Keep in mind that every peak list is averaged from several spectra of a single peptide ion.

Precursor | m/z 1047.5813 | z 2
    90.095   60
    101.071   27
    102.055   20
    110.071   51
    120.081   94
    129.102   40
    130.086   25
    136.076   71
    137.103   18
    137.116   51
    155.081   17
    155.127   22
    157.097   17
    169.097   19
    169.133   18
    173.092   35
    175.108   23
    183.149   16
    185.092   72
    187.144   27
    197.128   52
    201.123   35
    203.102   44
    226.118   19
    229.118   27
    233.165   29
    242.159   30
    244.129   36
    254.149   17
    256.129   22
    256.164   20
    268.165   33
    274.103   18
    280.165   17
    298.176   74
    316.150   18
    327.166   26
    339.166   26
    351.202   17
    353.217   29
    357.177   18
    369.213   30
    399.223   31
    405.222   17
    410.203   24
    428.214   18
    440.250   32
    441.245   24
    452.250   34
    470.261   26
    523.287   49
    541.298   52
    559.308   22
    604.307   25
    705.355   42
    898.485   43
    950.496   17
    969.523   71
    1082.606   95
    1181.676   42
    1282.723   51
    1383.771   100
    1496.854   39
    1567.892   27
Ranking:
  TTLTAAITTVLAK[Carbamidomethyl]TYGGAAR[Carbamidomethyl]: toss-up, 60%
  other: toss-up, 40%
Annotation: 136.076 -> Imm-Y, 175.108 -> a(2), 185.092 -> b(2)-18, 203.102 -> b(2), 298.176 -> b(3)-18, 357.177 -> y(3)-17, 399.223 -> b(4)-18, 470.261 -> b(5)-18, 541.298 -> b(6)-18, 559.308 -> b(6)

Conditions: The sample originates from Escherichia coli. Precursors were fragmented using HCD.